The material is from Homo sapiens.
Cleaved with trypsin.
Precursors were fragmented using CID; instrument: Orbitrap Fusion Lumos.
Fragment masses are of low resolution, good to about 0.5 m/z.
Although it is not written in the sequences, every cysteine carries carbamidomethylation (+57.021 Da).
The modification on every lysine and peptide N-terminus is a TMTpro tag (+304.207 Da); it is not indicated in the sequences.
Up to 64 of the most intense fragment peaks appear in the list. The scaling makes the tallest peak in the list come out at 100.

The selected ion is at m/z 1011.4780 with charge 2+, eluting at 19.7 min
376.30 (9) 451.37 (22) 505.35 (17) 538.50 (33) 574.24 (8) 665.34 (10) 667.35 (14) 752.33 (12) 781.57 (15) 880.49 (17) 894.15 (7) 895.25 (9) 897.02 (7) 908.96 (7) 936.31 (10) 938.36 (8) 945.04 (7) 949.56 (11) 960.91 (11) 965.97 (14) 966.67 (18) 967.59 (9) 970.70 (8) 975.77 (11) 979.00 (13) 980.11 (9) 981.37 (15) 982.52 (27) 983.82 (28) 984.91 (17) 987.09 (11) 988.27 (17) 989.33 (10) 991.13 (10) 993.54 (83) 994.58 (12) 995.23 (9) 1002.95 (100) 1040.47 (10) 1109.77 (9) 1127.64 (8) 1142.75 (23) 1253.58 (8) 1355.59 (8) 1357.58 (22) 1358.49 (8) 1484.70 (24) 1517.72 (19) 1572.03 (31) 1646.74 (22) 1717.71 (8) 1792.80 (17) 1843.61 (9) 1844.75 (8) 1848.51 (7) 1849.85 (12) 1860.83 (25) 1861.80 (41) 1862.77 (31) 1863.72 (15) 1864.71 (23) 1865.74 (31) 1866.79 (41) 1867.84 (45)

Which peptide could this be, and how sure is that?
- AECSQCSNNESK (0.99)

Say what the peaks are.
451.37 = y(1), 538.50 = y(2), 667.35 = y(3), 781.57 = y(4), 982.52 = y(6), 1357.58 = y(9), 1517.72 = y(10), 1646.74 = y(11), 376.30 = b(1), 505.35 = b(2), 665.34 = b(3), 752.33 = b(4), 880.49 = b(5), 1040.47 = b(6), 1127.64 = b(7), 1355.59 = b(9), 1484.70 = b(10), 1253.58 = y(8)-NH3, 1002.95 = precursor-H2O²⁺, 1358.49 = y(9) 13C

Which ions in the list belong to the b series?
b1, b2, b3, b4, b5, b6, b7, b9 and b10.

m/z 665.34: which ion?
That's b(3) at m/z 665.34, in other words the first 3 residues (AEC), charge 1+.

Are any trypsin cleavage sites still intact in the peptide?
Missed cleavages: none.